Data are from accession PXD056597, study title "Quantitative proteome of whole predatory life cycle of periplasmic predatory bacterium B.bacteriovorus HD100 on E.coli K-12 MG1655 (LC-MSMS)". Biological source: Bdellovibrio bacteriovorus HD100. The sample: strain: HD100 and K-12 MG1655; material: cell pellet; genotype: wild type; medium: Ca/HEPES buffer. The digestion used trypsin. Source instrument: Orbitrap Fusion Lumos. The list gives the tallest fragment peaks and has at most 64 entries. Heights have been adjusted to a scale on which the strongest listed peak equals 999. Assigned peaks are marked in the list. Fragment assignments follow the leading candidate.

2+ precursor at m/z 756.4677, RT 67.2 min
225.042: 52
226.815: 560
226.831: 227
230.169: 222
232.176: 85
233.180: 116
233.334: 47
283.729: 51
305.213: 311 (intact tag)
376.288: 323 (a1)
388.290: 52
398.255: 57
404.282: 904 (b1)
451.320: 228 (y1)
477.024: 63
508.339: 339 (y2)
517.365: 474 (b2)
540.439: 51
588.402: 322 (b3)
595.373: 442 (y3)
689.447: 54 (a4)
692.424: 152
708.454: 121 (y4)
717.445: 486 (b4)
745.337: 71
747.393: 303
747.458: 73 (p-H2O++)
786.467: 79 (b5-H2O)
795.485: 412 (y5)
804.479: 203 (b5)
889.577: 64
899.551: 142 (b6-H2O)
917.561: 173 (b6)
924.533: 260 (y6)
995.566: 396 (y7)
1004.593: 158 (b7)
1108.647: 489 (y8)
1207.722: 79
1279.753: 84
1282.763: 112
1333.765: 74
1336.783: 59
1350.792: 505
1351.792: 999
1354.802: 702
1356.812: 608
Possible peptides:
* [TMTpro]-VLAESLSGK[TMTpro] (prob. 0.99)
Modified residues: a TMTpro tag on the N-terminus and a TMTpro tag on K9
Calculated mass: 1510.9216 Da
Source protein: Oxidoreductase (ordL, Q6MM11)
Position in protein: 369-377
Taxon: Bdellovibrio bacteriovorus
Order taken from the database: none